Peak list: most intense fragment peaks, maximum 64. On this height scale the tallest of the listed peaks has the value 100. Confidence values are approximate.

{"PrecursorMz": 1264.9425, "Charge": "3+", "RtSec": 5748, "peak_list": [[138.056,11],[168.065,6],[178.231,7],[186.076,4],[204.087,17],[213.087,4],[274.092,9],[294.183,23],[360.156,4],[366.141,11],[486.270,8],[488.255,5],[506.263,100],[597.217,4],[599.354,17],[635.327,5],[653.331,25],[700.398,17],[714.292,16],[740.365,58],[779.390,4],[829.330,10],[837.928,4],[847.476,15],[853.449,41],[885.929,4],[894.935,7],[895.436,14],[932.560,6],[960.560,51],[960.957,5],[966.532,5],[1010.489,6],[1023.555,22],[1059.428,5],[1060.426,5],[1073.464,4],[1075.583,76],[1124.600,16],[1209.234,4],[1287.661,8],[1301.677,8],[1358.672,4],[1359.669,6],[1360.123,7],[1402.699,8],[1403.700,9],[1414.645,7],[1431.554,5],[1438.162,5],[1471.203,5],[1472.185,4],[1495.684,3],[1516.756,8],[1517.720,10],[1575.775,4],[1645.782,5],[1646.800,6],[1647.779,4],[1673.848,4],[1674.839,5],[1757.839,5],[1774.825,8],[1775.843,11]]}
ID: RETVLTFIDPEGSEVDMVEENDYTGIISFPDFK (99%)
Modifications: none; Molecular formula: C169H254N38O59S; Monoisotopic mass: 3791.7764 Da; Mass error: +7.7 ppm; Bonds covered: 21 of 32; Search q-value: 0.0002; Neutral mass: 3791.806 Da; Stretches of unproven order: R1-V4, P10-E11, G12-V15, M17-V18, E20-N21, P30-D31, F32-K33
Identified fragments: y4 = 506.26, b9 = 1075.58, y6 = 740.37, b8 = 960.56, y7 = 853.45, y5 = 653.33, y2 = 294.18, y9 = 1023.56, b6 = 700.40, b5 = 599.35, y10 = 1124.60, b7 = 847.48, b16^2 isotope = 895.44, y15 isotope = 1775.84, y12 isotope = 1403.70, b4 = 486.27, y12 = 1402.70, y11 = 1287.66, b11 = 1301.68, y15 = 1774.83, b16^2 = 894.94, a8 = 932.56, y8 = 966.53, y14 = 1645.78, y5-H2O = 635.33, b15 isotope = 1674.84, y4-H2O = 488.26, int(FPD) = 360.16, b15 = 1673.85, b16-H2O^2 = 885.93, int(DP) = 213.09

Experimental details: Peptides were generated by digestion with trypsin. The mass spectrometer used was Orbitrap Fusion Lumos, with HCD as the fragmentation method.